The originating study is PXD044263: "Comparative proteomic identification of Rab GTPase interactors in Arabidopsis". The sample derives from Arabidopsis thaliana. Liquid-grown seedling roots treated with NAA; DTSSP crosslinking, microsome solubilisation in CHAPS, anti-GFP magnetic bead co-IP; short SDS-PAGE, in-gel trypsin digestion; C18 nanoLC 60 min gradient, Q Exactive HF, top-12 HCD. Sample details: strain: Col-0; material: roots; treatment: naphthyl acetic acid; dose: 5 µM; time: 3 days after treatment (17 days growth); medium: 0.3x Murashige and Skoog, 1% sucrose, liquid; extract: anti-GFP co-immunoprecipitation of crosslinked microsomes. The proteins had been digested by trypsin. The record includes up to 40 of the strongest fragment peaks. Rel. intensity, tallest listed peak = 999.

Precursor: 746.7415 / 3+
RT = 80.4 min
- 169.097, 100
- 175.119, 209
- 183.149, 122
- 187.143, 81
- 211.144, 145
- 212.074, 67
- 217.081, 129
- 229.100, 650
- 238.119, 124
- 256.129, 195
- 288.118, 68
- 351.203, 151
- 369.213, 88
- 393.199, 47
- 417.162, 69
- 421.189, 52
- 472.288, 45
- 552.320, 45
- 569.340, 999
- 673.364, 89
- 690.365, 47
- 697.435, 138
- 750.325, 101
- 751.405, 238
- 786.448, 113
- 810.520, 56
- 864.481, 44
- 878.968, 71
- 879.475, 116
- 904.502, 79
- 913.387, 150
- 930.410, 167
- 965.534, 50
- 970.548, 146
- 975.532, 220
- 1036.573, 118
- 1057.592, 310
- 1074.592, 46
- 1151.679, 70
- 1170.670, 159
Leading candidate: LPASIASEEGLLSC[Carbamidomethyl]LKPPVTR
Estimated confidence: confident, 99%
Mass error: -2.8 ppm
Bond coverage: 11 of 20
Peak annotations:
- 169.097, 100 [int. PA]
- 175.119, 209 [y1]
- 183.149, 122 [a2]
- 187.143, 81 [n/a]
- 211.144, 145 [b2]
- 212.074, 67 [n/a]
- 217.081, 129 [int. SE]
- 229.100, 650 [n/a]
- 238.119, 124 [int. PAS-H2O]
- 256.129, 195 [int. PAS]
- 288.118, 68 [int. ASE]
- 351.203, 151 [b4-H2O]
- 369.213, 88 [b4]
- 393.199, 47 [n/a]
- 417.162, 69 [int. ASEE]
- 421.189, 52 [n/a]
- 472.288, 45 [y4]
- 552.320, 45 [y5-NH3]
- 569.340, 999 [y5]
- 673.364, 89 [n/a]
- 690.365, 47 [n/a]
- 697.435, 138 [y6]
- 750.325, 101 [n/a]
- 751.405, 238 [b8-H2O]
- 786.448, 113 [n/a]
- 810.520, 56 [y7]
- 864.481, 44 [n/a]
- 878.968, 71 [y16²⁺]
- 879.475, 116 [y16²⁺ iso1]
- 904.502, 79 [n/a]
- 913.387, 150 [n/a]
- 930.410, 167 [n/a]
- 965.534, 50 [n/a]
- 970.548, 146 [y8]
- 975.532, 220 [n/a]
- 1036.573, 118 [n/a]
- 1057.592, 310 [y9]
- 1074.592, 46 [n/a]
- 1151.679, 70 [n/a]
- 1170.670, 159 [y10]